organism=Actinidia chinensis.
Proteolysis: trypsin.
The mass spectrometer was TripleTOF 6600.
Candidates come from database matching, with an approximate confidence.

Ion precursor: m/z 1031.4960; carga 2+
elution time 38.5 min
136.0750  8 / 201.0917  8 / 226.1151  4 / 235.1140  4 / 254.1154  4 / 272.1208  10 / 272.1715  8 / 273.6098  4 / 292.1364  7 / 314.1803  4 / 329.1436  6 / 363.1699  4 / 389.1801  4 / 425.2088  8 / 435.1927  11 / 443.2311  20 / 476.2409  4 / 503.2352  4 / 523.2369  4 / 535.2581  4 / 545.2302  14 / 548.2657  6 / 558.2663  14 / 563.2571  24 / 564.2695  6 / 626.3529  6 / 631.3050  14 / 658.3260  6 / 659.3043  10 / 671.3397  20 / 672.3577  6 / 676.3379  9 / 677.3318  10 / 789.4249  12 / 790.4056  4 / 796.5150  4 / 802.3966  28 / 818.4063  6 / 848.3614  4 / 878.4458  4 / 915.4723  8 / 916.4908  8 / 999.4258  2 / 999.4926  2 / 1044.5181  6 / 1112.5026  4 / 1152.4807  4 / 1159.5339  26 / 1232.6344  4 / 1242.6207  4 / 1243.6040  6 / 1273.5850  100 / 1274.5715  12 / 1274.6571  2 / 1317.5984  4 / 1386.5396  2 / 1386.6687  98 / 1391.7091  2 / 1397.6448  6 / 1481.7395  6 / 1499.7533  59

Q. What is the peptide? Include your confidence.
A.
1) EAAYQIINDELMLDGNPR - 99%

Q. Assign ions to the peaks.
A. 272.17 -> y(2), 443.23 -> y(4), 558.27 -> y(5), 671.34 -> y(6), 802.40 -> y(7), 915.47 -> y(8), 1044.52 -> y(9), 1159.53 -> y(10), 1273.59 -> y(11), 1386.67 -> y(12), 1499.75 -> y(13), 272.12 -> b(3), 435.19 -> b(4), 563.26 -> b(5), 676.34 -> b(6), 789.42 -> b(7), 1481.74 -> y(13)-H2O, 254.12 -> b(3)-H2O, 545.23 -> b(5)-H2O, 658.33 -> b(6)-H2O, 659.30 -> b(6)-NH3, 1242.62 -> b(11)-H2O, 1243.60 -> b(11)-NH3, 136.08 -> imm. Y

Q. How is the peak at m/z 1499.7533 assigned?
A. m/z 1499.7533 = y(13); the last 13 residues (IINDELMLDGNPR), charge 1+.

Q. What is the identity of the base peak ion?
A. For m/z 1273.5850, the assignment is y(11): the last 11 residues (NDELMLDGNPR), charge 1+.